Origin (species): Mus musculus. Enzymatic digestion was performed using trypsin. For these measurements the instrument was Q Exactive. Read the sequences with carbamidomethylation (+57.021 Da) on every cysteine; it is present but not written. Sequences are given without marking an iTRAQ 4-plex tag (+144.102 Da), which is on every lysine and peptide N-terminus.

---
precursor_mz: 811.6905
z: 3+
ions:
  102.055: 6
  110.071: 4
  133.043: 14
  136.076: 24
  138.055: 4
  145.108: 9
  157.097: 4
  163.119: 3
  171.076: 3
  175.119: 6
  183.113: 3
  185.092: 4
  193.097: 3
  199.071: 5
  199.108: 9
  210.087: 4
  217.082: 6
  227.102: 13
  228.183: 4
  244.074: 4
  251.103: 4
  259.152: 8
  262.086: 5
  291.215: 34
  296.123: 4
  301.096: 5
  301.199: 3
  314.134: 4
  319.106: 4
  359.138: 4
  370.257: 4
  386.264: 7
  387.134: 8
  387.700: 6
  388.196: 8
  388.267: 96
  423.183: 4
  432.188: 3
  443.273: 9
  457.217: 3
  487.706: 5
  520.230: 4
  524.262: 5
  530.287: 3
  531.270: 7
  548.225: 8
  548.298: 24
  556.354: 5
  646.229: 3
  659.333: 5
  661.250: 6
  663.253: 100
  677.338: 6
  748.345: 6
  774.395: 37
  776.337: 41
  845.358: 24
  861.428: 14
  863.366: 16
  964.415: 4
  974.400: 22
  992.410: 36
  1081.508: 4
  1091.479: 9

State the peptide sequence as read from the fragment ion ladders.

The precursor, m/z 811.6905 with charge state 3+, has neutral mass 2432.050 Da.

Beginning at water plus a proton (19.018), read the y ions from the C-terminus:
y1 291.215: +272.197 = K(+144.10)
y2 388.267: +97.052 = P
y3 548.298: +160.031 = C(+57.02)
y4 677.338: +129.040 = E
y5 774.395: +97.057 = P
y6 861.428: +87.033 = S
y8 1081.508: +220.080 = a gap that fits G + Y (order open)
Going from the last y ion to the whole peptide (MH+): 1351.55 = an unassigned stretch

From a start of one proton (1.007), the b ions read from the N-terminal end:
b1 259.152: +258.145 = N with the terminal +144.10
b2 388.196: +129.044 = E
b3 548.225: +160.029 = C(+57.02)
b4 663.253: +115.028 = D
b5 776.337: +113.084 = L/I
b6 863.366: +87.029 = S
b7 992.410: +129.044 = E
b8 1091.479: +99.069 = V

Across the two ladders, b 1091.479 to the complement of y 1081.508: 261.08 = a gap that fits C(+57.02) + T, or M(+15.99) + N (order open)

Result: NECDLSEV[gap 261.08][gap 220.080]SPECPK, incomplete where a mass is shown. Mass does not tell L from I, so L stands for either.

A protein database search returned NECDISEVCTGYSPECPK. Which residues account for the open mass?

The gap of 261.08 is C[Carbamidomethyl]T, calculated 261.078.
The gap of 220.080 is GY, calculated 220.085.
Total: 2432.054 Da calculated, 2432.050 Da from the precursor.

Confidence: 99%
Annotation:
immonium E 102.055
immonium C(cam) 133.043
immonium Y 136.076
tag ion 145.108
internal SP-CO 157.097
internal SP 185.092
internal SE-H2O 199.071
internal PE-CO 199.108
internal SE 217.082
internal PE 227.102
internal CT-H2O 244.074
internal YS 251.103
b1 259.152
internal CT 262.086
y1 291.215
internal SPE-H2O 296.123
internal CTG-H2O 301.096
internal SPE 314.134
internal CTG 319.106
y2-H2O 370.257
internal PEC 387.134
y5++ 387.700
b2 388.196
y2 388.267
a3 520.230
y3-H2O 530.287
y3-NH3 531.270
b3 548.225
y3 548.298
b4-NH3 646.229
y4-H2O 659.333
b4 663.253
y4 677.338
a5 748.345
y5 774.395
b5 776.337
b6-H2O 845.358
y6 861.428
b6 863.366
a7 964.415
b7-H2O 974.400
b7 992.410
y8 1081.508
b8 1091.479